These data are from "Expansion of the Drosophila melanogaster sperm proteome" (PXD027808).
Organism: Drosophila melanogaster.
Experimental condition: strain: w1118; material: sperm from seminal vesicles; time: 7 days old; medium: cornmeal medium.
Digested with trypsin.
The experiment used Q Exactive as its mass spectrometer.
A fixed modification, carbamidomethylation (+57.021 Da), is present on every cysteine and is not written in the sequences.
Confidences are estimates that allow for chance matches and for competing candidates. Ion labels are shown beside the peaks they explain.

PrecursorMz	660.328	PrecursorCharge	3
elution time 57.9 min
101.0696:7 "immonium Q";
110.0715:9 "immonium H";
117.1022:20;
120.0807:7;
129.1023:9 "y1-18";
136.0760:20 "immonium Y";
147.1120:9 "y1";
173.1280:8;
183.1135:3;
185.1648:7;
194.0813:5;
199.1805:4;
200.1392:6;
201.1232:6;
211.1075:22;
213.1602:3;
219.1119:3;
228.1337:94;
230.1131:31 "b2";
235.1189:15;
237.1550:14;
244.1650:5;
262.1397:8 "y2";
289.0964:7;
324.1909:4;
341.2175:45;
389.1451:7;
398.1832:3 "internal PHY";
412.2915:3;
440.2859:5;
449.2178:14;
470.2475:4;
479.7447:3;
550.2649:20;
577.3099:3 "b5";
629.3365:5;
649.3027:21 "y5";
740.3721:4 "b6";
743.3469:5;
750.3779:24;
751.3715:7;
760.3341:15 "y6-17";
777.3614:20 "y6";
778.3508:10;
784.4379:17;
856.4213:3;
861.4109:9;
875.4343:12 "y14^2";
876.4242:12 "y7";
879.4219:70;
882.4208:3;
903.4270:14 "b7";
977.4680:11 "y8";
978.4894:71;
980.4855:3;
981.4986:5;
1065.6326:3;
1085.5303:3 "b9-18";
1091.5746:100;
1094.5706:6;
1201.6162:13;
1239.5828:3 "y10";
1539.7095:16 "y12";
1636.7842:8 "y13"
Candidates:
#1 TQLPHYYVTVQCQVDK: 99%
Molecular formula: C88H135N23O27S
Explained intensity: 26%
Backbone bonds with an ion: 12 of 15
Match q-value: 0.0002
Order not shown by the fragments: T1-Q2, C12-V14
Further peaks fit a co-eluting peptide: VQLVETVTGNMK, 2+, precursor 659.86. Ions: 228.1337: b2, 341.2175: b3, 440.2859: b4, 449.2178: y4, 550.2649: y5, 750.3779: y7, 879.4219: y8, 978.4894: y9, 1091.5746: y10